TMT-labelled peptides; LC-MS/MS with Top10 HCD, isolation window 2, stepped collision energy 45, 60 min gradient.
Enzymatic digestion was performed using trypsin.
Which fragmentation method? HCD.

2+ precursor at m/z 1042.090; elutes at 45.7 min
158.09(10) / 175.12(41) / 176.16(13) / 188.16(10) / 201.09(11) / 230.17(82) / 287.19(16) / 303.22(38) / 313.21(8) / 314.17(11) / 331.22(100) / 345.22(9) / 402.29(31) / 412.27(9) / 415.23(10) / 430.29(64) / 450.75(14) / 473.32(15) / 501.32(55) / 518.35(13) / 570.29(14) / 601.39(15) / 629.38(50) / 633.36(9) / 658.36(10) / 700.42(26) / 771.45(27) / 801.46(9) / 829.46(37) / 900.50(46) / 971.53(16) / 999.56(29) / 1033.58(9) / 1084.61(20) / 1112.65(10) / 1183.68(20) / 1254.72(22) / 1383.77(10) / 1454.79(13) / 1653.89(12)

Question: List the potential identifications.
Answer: (+229.16)-TVAQAEAVIAELANQGLR - fairly confident

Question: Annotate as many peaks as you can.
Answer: 158.09 -> y1-NH3 | 175.12 -> y1 | 201.09 -> internal AE | 230.17 -> tag ion | 303.22 -> a1 | 314.17 -> internal IAE | 331.22 -> b1 | 345.22 -> y3 | 402.29 -> a2 | 412.27 -> b2-H2O | 430.29 -> b2 | 473.32 -> a3 | 501.32 -> b3 | 570.29 -> y5-NH3 | 601.39 -> a4 | 629.38 -> b4 | 658.36 -> y6 | 700.42 -> b5 | 771.45 -> y7 | 801.46 -> a6 | 829.46 -> b6 | 900.50 -> b7 | 971.53 -> y9 | 999.56 -> b8 | 1033.58 -> p-NH3^2+ | 1084.61 -> y10 | 1112.65 -> b9 | 1183.68 -> b10 | 1254.72 -> y12 | 1383.77 -> y13 | 1454.79 -> y14 | 1653.89 -> y16

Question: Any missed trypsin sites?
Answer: Zero.

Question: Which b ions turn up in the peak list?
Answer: b1, b2, b3, b4, b5, b6, b7, b8, b9 and b10.

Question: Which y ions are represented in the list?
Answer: y1, y3, y6, y7, y9, y10, y12, y13, y14 and y16.

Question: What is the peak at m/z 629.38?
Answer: Peak m/z 629.38 -> b4: the first 4 residues (TVAQ), charge 1+.